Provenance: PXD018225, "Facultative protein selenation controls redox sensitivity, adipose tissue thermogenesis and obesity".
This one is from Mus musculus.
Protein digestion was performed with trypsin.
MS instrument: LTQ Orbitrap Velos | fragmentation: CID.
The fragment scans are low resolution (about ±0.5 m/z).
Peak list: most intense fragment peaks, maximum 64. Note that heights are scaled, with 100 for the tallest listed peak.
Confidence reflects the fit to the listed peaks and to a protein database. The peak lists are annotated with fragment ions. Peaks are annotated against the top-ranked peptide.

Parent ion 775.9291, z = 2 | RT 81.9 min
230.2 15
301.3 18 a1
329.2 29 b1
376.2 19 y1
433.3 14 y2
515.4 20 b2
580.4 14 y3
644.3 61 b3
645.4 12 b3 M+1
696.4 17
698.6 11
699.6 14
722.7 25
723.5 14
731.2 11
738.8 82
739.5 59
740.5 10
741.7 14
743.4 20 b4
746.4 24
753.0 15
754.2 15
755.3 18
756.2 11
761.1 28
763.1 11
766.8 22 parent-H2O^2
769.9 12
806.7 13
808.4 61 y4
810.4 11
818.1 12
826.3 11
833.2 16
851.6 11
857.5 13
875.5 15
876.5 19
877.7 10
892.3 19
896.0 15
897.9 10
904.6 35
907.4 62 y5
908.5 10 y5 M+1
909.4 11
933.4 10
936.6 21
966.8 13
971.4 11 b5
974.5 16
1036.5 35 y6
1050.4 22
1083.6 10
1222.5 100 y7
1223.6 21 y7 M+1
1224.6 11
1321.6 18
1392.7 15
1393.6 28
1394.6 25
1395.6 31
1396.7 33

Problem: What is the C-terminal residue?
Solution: The residue is lysine (K).

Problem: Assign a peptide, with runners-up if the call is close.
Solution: (tmt)-VWEVC(nem)FGK(tmt)
Chance of being right: 0.99
Other contenders: none found

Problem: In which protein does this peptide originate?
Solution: Transducin beta-like protein 2 (Tbl2, Q9R099), residues 251 to 258.

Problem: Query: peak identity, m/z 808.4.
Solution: The ion y4 gives the peak at m/z 808.4; it corresponds to the last 4 residues (CFGK), charge 1+.

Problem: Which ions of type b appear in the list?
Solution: b1, b2, b3, b4 and b5.

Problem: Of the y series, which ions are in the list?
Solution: y1, y2, y3, y4, y5, y6 and y7.